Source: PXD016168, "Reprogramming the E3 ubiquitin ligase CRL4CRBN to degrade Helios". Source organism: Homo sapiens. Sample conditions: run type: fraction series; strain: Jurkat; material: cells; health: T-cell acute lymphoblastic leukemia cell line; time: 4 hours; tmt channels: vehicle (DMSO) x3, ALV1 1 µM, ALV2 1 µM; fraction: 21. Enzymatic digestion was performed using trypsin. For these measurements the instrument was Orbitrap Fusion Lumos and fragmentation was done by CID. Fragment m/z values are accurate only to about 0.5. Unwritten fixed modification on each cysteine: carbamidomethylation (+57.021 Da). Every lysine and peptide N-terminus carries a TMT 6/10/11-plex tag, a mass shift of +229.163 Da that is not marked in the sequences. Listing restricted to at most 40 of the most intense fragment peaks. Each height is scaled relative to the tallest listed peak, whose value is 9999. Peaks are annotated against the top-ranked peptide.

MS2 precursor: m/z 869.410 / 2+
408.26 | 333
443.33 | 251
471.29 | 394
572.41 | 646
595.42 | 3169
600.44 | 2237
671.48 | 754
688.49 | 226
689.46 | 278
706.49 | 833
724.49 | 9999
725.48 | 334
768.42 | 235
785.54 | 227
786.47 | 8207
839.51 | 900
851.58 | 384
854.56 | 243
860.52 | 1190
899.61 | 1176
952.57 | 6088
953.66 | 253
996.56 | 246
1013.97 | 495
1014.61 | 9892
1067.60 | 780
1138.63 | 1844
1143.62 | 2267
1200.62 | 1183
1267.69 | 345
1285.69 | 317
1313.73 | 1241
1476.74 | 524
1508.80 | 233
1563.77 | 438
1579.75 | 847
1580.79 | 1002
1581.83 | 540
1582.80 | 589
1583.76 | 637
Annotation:
- 595.42: y5
- 724.49: y6 +E
- 839.51: y7 +D
- 952.57: y8 +I
- 1067.60: y9 +D
- 1138.63: y10 +A
- 1267.69: y11 +E
- 471.29: b3 +N(-nh3)GS
- 600.44: b4 +E
- 671.48: b5 +A
- 786.47: b6 +D
- 899.61: b7 +I
- 1014.61: b8 +D
- 1143.62: b9 +E
- 1200.62: b10 +G
- 1313.73: b11 +L
- 1476.74: b12 +Y
- 1563.77: b13 +S
- 408.26: y3-NH3
- 768.42: b6-H2O
- 996.56: b8-H2O
- 443.33: a3
- 572.41: a4
- 1285.69: a11
- 706.49: y6-H2O or y13++
- 860.52: parent-H2O++
- 725.48: y6 isotope
- 953.66: y8 isotope
Best candidate: N(-nh3)GSEADIDEGLYSR [65%]
Measured neutral mass: 1736.805 Da